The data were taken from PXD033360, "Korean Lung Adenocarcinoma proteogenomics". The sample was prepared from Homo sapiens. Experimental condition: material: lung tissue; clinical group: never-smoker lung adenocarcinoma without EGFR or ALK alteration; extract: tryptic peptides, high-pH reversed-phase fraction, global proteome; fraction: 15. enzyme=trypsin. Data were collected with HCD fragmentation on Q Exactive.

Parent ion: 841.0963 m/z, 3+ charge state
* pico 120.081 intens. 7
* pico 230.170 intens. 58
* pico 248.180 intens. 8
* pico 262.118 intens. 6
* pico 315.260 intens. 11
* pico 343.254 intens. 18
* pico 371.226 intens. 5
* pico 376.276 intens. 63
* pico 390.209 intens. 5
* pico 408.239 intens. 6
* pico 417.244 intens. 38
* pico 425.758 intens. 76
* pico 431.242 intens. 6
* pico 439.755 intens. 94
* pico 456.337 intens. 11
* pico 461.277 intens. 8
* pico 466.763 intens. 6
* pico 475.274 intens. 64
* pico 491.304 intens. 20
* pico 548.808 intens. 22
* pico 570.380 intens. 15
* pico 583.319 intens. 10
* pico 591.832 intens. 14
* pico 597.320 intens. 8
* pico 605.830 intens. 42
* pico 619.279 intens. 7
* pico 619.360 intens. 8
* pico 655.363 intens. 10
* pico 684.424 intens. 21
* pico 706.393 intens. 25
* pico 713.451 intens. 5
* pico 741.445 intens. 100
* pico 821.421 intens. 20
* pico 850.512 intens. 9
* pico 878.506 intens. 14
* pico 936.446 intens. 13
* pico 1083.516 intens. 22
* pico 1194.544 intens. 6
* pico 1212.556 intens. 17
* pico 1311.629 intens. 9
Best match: (+229.16)-ILNNGHAFNVEFDDSQDK(+229.16) (0.99)
PTMs: a TMT 6/10/11-plex tag on the N-terminus and a TMT 6/10/11-plex tag on K18; Chemical formula: C105[13C]8H171N27[15N]2O36; Error: +0.8 ppm; Matched intensity: 80%; Bond coverage: 17 of 17; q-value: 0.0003; Protein match: Carbonic anhydrase 2 (CA2, P00918); Neutral mass: 2520.267 Da; Order taken from the database: none
Ions assigned:
* pico 120.081 intens. 7 Imm-F
* pico 230.170 intens. 58 cleaved tag
* pico 248.180 intens. 8 unassigned
* pico 262.118 intens. 6 int. FN
* pico 315.260 intens. 11 a1+
* pico 343.254 intens. 18 b1+
* pico 371.226 intens. 5 unassigned
* pico 376.276 intens. 63 y1+
* pico 390.209 intens. 5 unassigned
* pico 408.239 intens. 6 unassigned
* pico 417.244 intens. 38 unassigned
* pico 425.758 intens. 76 unassigned
* pico 431.242 intens. 6 b6-NH3++
* pico 439.755 intens. 94 b6++
* pico 456.337 intens. 11 b2+
* pico 461.277 intens. 8 unassigned
* pico 466.763 intens. 6 b7-NH3++
* pico 475.274 intens. 64 b7++
* pico 491.304 intens. 20 y2+
* pico 548.808 intens. 22 b8++
* pico 570.380 intens. 15 b3+
* pico 583.319 intens. 10 unassigned
* pico 591.832 intens. 14 unassigned
* pico 597.320 intens. 8 b9-NH3++
* pico 605.830 intens. 42 b9++
* pico 619.279 intens. 7 unassigned
* pico 619.360 intens. 8 y3+
* pico 655.363 intens. 10 b10++
* pico 684.424 intens. 21 b4+
* pico 706.393 intens. 25 y4+
* pico 713.451 intens. 5 a5+
* pico 741.445 intens. 100 b5+
* pico 821.421 intens. 20 y5+
* pico 850.512 intens. 9 a6+
* pico 878.506 intens. 14 b6+
* pico 936.446 intens. 13 y6+
* pico 1083.516 intens. 22 y7+
* pico 1194.544 intens. 6 y8-H2O+
* pico 1212.556 intens. 17 y8+
* pico 1311.629 intens. 9 y9+